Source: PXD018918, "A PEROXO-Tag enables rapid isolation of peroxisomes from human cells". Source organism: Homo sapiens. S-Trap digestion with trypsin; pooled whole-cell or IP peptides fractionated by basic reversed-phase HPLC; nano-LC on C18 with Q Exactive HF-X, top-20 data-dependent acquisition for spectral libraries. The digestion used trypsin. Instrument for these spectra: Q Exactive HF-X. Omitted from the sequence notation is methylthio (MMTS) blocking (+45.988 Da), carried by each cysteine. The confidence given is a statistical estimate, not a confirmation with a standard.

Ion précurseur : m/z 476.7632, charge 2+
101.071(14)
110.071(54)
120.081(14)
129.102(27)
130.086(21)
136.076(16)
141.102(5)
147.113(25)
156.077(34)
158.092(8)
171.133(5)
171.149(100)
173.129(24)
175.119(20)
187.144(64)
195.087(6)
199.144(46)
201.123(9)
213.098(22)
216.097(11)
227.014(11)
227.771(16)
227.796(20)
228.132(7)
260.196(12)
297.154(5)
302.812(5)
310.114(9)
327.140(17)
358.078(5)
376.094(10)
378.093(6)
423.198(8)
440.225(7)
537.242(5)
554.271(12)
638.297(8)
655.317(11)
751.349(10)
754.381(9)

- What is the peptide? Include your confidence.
  VVVTNLNGH (confidence 0.99)

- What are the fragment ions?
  {"imm(H)": 110.071, "y1": 156.077, "a2": 171.149, "internal-VT-CO": 173.129, "y2-H2O": 195.087, "b2": 199.144, "internal-VT": 201.123, "y2": 213.098, "internal-TN": 216.097, "internal-NL": 228.132, "y3-NH3": 310.114, "y3": 327.140, "y4-NH3": 423.198, "y4": 440.225, "y5-NH3": 537.242, "y5": 554.271, "y6-NH3": 638.297, "y6": 655.317, "y7": 754.381}